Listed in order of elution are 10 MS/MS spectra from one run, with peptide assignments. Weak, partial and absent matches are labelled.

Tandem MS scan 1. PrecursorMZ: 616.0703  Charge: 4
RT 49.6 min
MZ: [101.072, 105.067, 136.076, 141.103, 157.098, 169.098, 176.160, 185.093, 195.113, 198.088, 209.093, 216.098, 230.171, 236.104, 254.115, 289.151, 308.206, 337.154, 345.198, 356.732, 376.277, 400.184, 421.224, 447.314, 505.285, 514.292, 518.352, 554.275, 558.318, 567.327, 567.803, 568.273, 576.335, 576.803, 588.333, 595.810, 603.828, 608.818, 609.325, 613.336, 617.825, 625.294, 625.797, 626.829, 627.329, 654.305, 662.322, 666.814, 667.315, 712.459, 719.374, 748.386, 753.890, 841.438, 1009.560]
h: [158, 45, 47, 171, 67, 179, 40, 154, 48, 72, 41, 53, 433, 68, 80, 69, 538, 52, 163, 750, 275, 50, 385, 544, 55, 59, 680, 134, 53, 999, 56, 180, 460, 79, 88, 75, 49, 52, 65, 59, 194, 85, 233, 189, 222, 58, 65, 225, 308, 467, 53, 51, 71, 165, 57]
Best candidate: (+229.16)-N(+0.98)S(+79.97)RPSSPVNTPSSQPPAAK(+229.16) (highly likely)
Modified residues: a TMT 6/10/11-plex tag on the N-terminus, deamidation on N1, phosphorylation on S2 and a TMT 6/10/11-plex tag on K19
Bonds covered: 8 of 18
Taxon: Mus musculus
Order not fixed by the main ion series: S2-V8, T10-Q14
Peak assignments:
- 356.732: y(5)++
- 518.352: y(3)
- 447.314: y(2)
- 308.206: y(4)++
- 712.459: y(5)
- 230.171: whole tag
- 421.224: b(6)-H3PO4++
- 667.315: b(10)-H2O++ M+1
- 376.277: y(1)
- 666.814: b(10)-H2O++
- 627.329: b(10)-H3PO4++ M+1
- 626.829: b(10)-H3PO4++
- 568.273: b(8)++
- 169.098: int. PA
- 141.103: int. PA-CO
- 841.438: b(6)-H3PO4
- 345.198: b(1)
- 101.072: Imm-Q
- 185.093: int. PS
- 625.294: b(9)++
- 198.088: int. NT-H2O
- 157.098: int. PS-CO
- 216.098: int. NT
- 400.184: int. NTPS
- 195.113: int. PP

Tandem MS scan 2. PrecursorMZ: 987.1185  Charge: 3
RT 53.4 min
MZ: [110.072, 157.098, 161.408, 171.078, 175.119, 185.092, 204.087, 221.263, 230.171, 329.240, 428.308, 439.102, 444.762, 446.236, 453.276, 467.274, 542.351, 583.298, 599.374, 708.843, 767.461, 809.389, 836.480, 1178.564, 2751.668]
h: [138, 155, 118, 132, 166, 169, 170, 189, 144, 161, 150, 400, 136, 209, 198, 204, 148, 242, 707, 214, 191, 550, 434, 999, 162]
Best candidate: (+229.16)-VVNGPAS(+79.97)PSESTSEEPGSQPEHSPSR at M+1 (more likely than not)
Peak assignments:
- 1178.564: y(11)
- 599.374: b(4)
- 809.389: y(7)
- 836.480: b(7)-H3PO4
- 583.298: y(5)
- 446.236: y(4)
- 767.461: b(6)
- 185.092: int. PS
- 175.119: y(1)
- 329.240: b(1)
- 157.098: int. PS-CO
- 428.308: b(2)
- 542.351: b(3)
- 230.171: whole tag
- 110.072: Imm-H

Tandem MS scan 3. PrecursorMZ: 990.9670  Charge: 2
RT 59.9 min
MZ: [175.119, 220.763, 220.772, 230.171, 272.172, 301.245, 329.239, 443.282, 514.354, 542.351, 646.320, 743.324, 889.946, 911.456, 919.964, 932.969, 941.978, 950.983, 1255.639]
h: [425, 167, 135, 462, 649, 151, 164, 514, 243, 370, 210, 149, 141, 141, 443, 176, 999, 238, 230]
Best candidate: (+229.16)-VNVPEES(+79.97)RN(+0.98)GETSPR (more likely than not) or (+229.16)-VNVPEESRNGETS(+79.97)PR at M+1 (less likely)
Peak assignments, taking the likeliest candidate:
- 941.978: precursor-H3PO4++
- 272.172: y(2)
- 443.282: b(2)
- 230.171: whole tag
- 175.119: y(1)
- 542.351: b(3)
- 514.354: a(3)
- 646.320: y(6)
- 329.239: b(1)
- 301.245: a(1)

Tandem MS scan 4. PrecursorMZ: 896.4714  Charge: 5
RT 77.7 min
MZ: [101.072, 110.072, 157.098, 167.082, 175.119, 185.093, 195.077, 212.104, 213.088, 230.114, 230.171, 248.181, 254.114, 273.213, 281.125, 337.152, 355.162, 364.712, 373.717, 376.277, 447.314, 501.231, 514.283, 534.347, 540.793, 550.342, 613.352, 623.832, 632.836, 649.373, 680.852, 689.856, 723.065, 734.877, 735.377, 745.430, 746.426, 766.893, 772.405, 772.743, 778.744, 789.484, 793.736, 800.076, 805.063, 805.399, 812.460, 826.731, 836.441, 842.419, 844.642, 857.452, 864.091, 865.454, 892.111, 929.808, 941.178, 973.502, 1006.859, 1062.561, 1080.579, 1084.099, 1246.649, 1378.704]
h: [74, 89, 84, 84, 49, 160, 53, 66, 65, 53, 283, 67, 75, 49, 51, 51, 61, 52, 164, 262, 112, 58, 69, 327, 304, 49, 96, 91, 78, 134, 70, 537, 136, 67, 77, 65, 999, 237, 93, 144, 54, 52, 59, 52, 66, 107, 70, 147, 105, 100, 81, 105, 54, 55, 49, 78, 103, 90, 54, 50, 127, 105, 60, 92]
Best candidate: (+229.16)-RTPNNPGNPSNPGPPK(+229.16)T(+79.97)PENSLIVTNPSSTQPN(+0.98)SAK(+229.16) (highly likely)
Modified residues: a TMT 6/10/11-plex tag on the N-terminus, a TMT 6/10/11-plex tag on K16, phosphorylation on T17, deamidation on N33 and a TMT 6/10/11-plex tag on K36
Bonds covered: 14 of 35
Taxon: Mus musculus
Order not fixed by the main ion series: R1-N5, P6-N8, P9-S10, P12-G13, P14-I23, V24-T25, P27-S28, S29-Q31
Peak assignments:
- 746.426: y(5)
- 689.856: b(11)++
- 534.347: y(3)
- 540.793: b(8)++
- 230.171: whole tag
- 376.277: y(1)
- 766.893: b(13)++
- 373.717: y(5)++
- 185.093: int. PS
- 649.373: y(4)
- 1080.579: b(8)
- 447.314: y(2)
- 857.452: y(6)-NH3
- 1084.099: b(17)-H3PO4++
- 1378.704: b(11)
- 623.832: y(10)++
- 973.502: b(23)+++
- 157.098: int. PS-CO
- 167.082: int. PS-H2O
- 632.836: b(10)++
- 101.072: Imm-Q
- 680.852: y(11)++
- 812.460: b(5)
- 212.104: int. PN
- 213.088: int. PN(+0.98)
- 1246.649: y(10)
- 501.231: int. PSSTQ
- 230.114: int. TQ
- 364.712: y(5)-H2O++
- 1062.561: y(8)

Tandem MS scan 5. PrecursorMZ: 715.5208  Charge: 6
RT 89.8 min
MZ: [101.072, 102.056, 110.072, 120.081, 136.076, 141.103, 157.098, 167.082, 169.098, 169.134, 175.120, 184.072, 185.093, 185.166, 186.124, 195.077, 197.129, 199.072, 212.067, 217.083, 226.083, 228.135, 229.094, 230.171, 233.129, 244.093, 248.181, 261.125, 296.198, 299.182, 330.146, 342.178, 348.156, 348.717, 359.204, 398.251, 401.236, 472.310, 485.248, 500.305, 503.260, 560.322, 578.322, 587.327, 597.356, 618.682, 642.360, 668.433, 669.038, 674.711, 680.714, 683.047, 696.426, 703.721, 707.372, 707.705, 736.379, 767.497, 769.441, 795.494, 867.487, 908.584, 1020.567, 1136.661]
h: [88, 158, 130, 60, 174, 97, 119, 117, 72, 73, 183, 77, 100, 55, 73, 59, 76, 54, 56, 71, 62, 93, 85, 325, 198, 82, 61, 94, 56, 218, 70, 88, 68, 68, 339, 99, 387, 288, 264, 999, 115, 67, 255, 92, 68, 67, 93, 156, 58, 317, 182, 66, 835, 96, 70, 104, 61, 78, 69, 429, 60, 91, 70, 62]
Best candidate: (+229.16)-GNVPVVLNNPY(+79.97)S(+79.97)ENEQSPASGK(+229.16)QSPTK(+229.16)N(+0.98)GSPSR (less likely) or (+229.16)-GNVPVVLNNPYSENEQSPASGK(+229.16)QS(+79.97)PTK(+229.16)NGS(+79.97)PSR at M+1 (less likely) or (+229.16)-GNVPVVLNNPYSENEQS(+79.97)PASGK(+229.16)QSPTK(+229.16)NGS(+79.97)PSR at M+1 (less likely) or (+229.16)-GNVPVVLNNPYSENEQS(+79.97)PASGK(+229.16)QS(+79.97)PTK(+229.16)NGSPSR at M+1 (less likely)
Peak assignments, taking the likeliest candidate:
- 500.305: b(3)
- 696.426: b(5)
- 795.494: b(6)
- 401.236: b(2)
- 359.204: y(3)
- 230.171: whole tag
- 472.310: a(3)
- 485.248: y(5)-H2O
- 578.322: y(9)-H2O++
- 175.120: y(1)
- 136.076: Imm-Y
- 102.056: Imm-E
- 668.433: a(5)
- 157.098: int. SP-CO
- 167.082: int. SP-H2O
- 503.260: y(5)
- 185.093: int. SP
- 141.103: int. PA-CO
- 228.135: int. LN
- 587.327: y(9)++
- 908.584: b(7)
- 342.178: y(3)-NH3
- 101.072: Imm-Q
- 229.094: int. NN
- 244.093: int. EN
- 767.497: a(6)
- 197.129: int. VP
- 169.134: int. VP-CO
- 169.098: int. PA
- 1020.567: y(16)-H2O++
- 597.356: b(4)
- 1136.661: b(9)
- 226.083: int. EN-H2O
- 296.198: int. VPV

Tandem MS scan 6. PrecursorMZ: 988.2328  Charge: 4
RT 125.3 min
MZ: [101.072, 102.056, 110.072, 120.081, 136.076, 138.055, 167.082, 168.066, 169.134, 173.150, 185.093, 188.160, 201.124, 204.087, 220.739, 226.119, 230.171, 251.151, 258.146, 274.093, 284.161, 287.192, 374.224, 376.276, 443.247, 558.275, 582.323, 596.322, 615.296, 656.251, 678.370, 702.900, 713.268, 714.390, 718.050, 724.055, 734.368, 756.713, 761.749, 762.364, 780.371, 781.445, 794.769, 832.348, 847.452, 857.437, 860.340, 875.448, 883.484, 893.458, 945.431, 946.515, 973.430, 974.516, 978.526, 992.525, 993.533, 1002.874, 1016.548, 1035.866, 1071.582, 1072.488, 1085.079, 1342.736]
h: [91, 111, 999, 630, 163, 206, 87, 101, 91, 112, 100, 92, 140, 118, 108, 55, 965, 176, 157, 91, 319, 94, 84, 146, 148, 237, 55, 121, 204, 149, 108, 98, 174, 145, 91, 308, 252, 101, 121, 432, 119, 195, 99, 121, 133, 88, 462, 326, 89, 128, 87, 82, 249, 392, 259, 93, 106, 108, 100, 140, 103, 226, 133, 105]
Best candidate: (+229.16)-GSS(+79.97)DGFIVPPNK(+229.16)DGAS(+79.97)PEGTSK(+229.16)GPAHLVTS(+79.97)L (about even) or (+229.16)-GSS(+79.97)DGFIVPPNK(+229.16)DGASPEGTSK(+229.16)GPAHLVT(+79.97)S(+79.97)L (less likely) or (+229.16)-GSS(+79.97)DGFIVPPNK(+229.16)DGASPEGTS(+79.97)K(+229.16)GPAHLVTS(+79.97)L (less likely) or (+229.16)-GSS(+79.97)DGFIVPPNK(+229.16)DGASPEGT(+79.97)SK(+229.16)GPAHLVTS(+79.97)L (less likely)
Peak assignments, taking the likeliest candidate:
- 110.072: Imm-H
- 230.171: whole tag
- 120.081: Imm-F
- 860.340: b(6)
- 762.364: b(6)-H3PO4
- 974.516: b(8)-H3PO4
- 875.448: b(7)-H3PO4
- 973.430: b(7)
- 558.275: b(4)-H3PO4
- 1072.488: b(8)
- 615.296: b(5)-H3PO4
- 781.445: int. PPNK(+229.16)D
- 251.151: int. HL
- 713.268: b(5)
- 656.251: b(4)
- 443.247: b(3)-H3PO4
- 201.124: y(2)-H3PO4
- 893.458: y(15)-NH3++
- 832.348: a(6)
- 102.056: Imm-E
- 1071.582: b(9)-H3PO4
- 287.192: b(1)
- 857.437: y(20)+++
- 945.431: a(7)
- 374.224: b(2)
- 226.119: int. GPA

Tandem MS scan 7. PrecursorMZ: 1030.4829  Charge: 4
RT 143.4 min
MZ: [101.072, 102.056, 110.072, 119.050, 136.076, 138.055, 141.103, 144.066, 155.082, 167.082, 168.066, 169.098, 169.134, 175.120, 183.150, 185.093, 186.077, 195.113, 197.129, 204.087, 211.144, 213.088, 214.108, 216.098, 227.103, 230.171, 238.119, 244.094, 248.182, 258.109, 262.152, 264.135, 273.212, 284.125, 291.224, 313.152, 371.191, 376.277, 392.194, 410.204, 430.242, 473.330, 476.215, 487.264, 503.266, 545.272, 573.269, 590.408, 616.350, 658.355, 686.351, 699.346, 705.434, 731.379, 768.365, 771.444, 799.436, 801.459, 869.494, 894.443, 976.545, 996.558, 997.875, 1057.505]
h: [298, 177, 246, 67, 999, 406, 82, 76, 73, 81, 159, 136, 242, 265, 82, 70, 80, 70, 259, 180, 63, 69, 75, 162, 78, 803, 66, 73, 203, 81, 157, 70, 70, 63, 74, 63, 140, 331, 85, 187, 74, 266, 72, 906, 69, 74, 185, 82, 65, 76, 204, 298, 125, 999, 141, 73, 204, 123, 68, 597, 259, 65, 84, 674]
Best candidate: (+229.16)-ESGLDYYPPSQYLLPVLEQDGAENTQDS(+79.97)PDGPASR at M+1 (more likely than not) or (+229.16)-ESGLDYYPPSQY(+79.97)LLPVLEQDGAENTQDSPDGPASR at M+1 (less likely)
Taxon: Mus musculus
Peak assignments, taking the likeliest candidate:
- 731.379: b(5)
- 136.076: Imm-Y
- 487.264: y(5)
- 230.171: whole tag
- 1057.505: b(7)
- 894.443: b(6)
- 101.072: Imm-Q
- 699.346: y(7)
- 175.120: y(1)
- 197.129: int. PV
- 169.134: int. PV-CO
- 686.351: int. PPSQYL
- 410.204: int. PPSQ
- 573.269: int. PPSQY
- 102.056: Imm-E
- 216.098: int. SQ
- 262.152: y(2)
- 768.365: y(8)-H3PO4
- 371.191: int. LEQ
- 169.098: int. PA
- 141.103: int. PA-CO
- 183.150: int. LP-CO
- 258.109: int. EQ
- 167.082: int. PS-H2O
- 430.242: y(4)
- 155.082: int. GP
- 244.094: int. QD
- 476.215: int. PSQY
- 185.093: int. PS
- 195.113: int. PP
- 503.266: b(3)
- 213.088: int. PD
- 616.350: b(4)
- 211.144: int. LP
- 313.152: int. PSQ

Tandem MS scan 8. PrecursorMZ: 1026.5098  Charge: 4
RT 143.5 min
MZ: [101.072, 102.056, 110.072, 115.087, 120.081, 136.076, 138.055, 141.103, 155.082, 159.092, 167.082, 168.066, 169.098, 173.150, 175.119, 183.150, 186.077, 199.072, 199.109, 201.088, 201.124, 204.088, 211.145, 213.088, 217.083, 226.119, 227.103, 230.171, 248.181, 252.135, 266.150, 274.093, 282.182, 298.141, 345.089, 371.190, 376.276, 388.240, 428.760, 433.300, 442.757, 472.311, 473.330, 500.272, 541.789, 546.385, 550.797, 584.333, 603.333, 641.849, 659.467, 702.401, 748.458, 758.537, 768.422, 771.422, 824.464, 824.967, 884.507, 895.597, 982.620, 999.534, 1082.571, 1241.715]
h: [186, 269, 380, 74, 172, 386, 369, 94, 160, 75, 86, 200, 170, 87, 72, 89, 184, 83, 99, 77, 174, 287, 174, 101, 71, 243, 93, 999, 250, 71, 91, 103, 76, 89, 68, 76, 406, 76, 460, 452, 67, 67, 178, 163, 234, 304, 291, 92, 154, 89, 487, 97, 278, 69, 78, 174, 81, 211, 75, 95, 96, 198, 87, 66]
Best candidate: (+229.16)-SASQVS(+79.97)LDTLSLDSM(+15.99)VLEEQAESDGSDSHVLLGK(+229.16) at M+1 (highly likely)
Modified residues: a TMT 6/10/11-plex tag on the N-terminus, phosphorylation on S6, oxidation on M15 and a TMT 6/10/11-plex tag on K34
Bonds covered: 11 of 33
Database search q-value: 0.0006
Taxon: Mus musculus
Order not fixed by the main ion series: S1-A2, S3-Q4, S6-D24, G25-D27
Peak assignments:
- 230.171: whole tag
- 659.467: y(4)
- 433.300: y(2)
- 376.276: y(1)
- 110.072: Imm-H
- 546.385: y(3)
- 102.056: Imm-E
- 999.534: b(8)-H3PO4
- 101.072: Imm-Q
- 771.422: b(6)-H3PO4
- 603.333: b(4)
- 702.401: b(5)
- 982.620: y(7)
- 895.597: y(6)
- 584.333: y(9)-NH3++
- 388.240: b(2)
- 884.507: b(7)-H3PO4
- 758.537: y(5)
- 1241.715: y(10)

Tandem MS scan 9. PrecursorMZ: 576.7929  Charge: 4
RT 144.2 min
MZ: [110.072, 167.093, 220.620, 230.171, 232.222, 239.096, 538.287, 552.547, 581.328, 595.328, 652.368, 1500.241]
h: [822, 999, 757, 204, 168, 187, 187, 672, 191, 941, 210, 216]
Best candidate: unassigned

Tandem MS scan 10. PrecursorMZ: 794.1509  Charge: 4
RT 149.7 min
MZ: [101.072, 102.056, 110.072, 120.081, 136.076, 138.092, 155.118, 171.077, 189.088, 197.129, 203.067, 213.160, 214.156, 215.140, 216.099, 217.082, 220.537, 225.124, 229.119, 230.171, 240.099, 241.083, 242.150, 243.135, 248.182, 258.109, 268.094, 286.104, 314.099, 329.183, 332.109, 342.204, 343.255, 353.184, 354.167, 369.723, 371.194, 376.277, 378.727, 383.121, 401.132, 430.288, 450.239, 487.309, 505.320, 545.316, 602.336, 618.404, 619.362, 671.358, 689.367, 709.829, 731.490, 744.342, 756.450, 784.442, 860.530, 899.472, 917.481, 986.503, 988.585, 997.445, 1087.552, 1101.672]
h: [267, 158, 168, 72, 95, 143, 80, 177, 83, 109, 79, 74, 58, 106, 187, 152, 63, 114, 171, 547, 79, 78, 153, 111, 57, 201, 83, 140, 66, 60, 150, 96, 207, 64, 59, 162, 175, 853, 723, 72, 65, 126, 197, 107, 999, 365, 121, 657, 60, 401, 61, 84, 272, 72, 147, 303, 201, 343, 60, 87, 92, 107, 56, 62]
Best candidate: (+229.16)-LSN(+0.98)GS(+79.97)IDSTDDTSQIVELQELLEK(+229.16) (highly likely)
Modified residues: a TMT 6/10/11-plex tag on the N-terminus, deamidation on N3, phosphorylation on S5 and a TMT 6/10/11-plex tag on K24
Bonds covered: 12 of 23
Taxon: Mus musculus
Order not fixed by the main ion series: S5-D7, S8-E17
Peak assignments:
- 505.320: y(2)
- 376.277: y(1)
- 618.404: y(3)
- 230.171: whole tag
- 671.358: b(5)-H3PO4
- 545.316: b(3)
- 899.472: b(7)-H3PO4
- 784.442: b(6)-H3PO4
- 731.490: y(4)
- 101.072: Imm-Q
- 343.255: b(1)
- 860.530: y(5)
- 258.109: int. QE
- 216.099: int. SQ
- 171.077: int. ST-H2O
- 371.194: int. ELQ
- 229.119: int. ID
- 102.056: Imm-E
- 242.150: int. QI
- 217.082: int. TD
- 332.109: int. TDD
- 430.288: b(2)
- 602.336: b(4)
- 225.124: int. EL-H2O
- 243.135: int. EL
- 997.445: b(7)
- 487.309: y(2)-H2O
- 215.140: int. EL-CO
- 342.204: int. IVE
- 988.585: y(6)
- 986.503: b(8)-H3PO4
- 189.088: int. ST
- 203.067: int. SN(+0.98)
- 240.099: int. QE-H2O
- 213.160: int. IV
- 314.099: int. TDD-H2O
- 353.184: int. ELQ-H2O
- 1101.672: y(7)
- 329.183: int. SQI
- 214.156: int. QI-CO
- 1087.552: b(9)-H3PO4

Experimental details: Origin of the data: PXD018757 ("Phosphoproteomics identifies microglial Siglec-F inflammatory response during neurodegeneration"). The sample material stems from Mus musculus. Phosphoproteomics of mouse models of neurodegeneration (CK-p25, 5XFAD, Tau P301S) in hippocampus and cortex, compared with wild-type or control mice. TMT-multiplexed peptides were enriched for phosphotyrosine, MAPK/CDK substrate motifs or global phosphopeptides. Urea lysis, trypsin digestion, TMT 6/10-plex labelling, pTyr IP plus IMAC, pSer/pThr motif IP, high-pH fractionation, Fe-NTA; nanoLC-MS/MS on Q Exactive Plus/HF-X Orbitrap, HCD. Sample details: method: TMT labelled, phosphopeptide enrichment, LC-MS/MS. Proteins were digested with trypsin. Spectra were acquired by HCD fragmentation.